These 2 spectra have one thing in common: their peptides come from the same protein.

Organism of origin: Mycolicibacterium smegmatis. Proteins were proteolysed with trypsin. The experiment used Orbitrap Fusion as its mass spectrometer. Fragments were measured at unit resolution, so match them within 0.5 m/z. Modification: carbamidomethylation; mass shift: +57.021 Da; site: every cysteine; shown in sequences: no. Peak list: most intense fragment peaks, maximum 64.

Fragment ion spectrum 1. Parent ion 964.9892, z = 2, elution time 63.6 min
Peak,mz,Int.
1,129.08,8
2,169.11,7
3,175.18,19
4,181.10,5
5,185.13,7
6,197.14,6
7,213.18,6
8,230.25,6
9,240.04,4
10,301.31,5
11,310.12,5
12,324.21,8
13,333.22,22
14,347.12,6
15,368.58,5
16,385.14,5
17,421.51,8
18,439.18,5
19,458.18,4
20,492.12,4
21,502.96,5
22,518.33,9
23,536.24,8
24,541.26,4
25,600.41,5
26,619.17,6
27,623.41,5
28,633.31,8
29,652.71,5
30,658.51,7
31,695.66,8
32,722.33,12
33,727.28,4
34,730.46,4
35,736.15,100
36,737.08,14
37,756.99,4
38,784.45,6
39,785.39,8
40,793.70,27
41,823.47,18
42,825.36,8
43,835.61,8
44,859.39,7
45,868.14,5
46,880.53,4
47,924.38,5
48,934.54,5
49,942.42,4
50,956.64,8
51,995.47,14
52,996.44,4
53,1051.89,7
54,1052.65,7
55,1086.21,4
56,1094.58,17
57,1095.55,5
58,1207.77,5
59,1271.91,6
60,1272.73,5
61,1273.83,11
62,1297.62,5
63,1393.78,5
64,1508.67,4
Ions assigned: y1 +R at 175.18, y3 +GT at 333.22, y7 at 825.36, y8 +V at 924.38, y9 +A at 995.47, y10 +V at 1094.58, y11 +L at 1207.77, y13 +GE at 1393.78, y14 +D at 1508.67, y15^2 +H at 823.47, b2 +LV at 213.18, b5 +AHD at 536.24, b7 +GE at 722.33, b8 +L at 835.61, b9 +V at 934.54, b5-18 at 518.33, a2 at 185.13, y9 iso1 at 996.44, y10 iso1 at 1095.55
Hits:
  LVAHDGELVAVEFTDGTR: 99%

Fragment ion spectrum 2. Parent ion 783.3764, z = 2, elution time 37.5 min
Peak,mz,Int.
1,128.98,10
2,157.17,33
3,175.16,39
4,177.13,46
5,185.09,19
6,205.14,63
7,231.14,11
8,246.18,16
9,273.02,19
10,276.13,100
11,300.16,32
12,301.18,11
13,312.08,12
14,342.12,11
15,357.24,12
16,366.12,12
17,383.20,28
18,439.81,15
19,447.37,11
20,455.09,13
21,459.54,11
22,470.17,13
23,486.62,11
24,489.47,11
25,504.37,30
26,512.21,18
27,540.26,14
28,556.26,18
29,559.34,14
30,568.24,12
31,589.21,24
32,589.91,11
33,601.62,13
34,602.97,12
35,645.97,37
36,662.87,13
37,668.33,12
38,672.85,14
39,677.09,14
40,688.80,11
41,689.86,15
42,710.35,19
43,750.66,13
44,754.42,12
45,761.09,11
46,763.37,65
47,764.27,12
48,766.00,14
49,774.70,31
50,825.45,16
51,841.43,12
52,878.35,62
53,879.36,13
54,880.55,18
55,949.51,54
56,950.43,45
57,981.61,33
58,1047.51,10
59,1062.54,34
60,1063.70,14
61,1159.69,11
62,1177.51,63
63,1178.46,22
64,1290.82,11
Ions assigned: y1 +R at 175.16, y2 +A at 246.18, y3 +H at 383.20, y4 +E at 512.21, y7 +GGH at 763.37, y8 +D at 878.35, y8^2 at 439.81, y9 +A at 949.51, y10 +L at 1062.54, y11 +D at 1177.51, y12^2 +L at 645.97, b2 +GF at 205.14, b3 +A at 276.13, b5 +LD at 504.37, y1-18 at 157.17, a2 at 177.13, y11^2 or a6 at 589.21, precursor-18^2 at 774.70, y7 iso1 at 764.27, y8 iso1 at 879.36, y10 iso1 at 1063.70, y11 iso1 at 1178.46
Hits:
  GFALDLADGGHEHAR: 99%

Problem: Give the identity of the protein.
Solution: Methyltransferase type 11 (MSMEI_4202, I7GD84).

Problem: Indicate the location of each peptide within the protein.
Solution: GFALDLADGGHEHAR (88-102), LVAHDGELVAVEFTDGTR (200-217).

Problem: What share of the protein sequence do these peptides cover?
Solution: Residue count: 33 covered of 518 total (6%).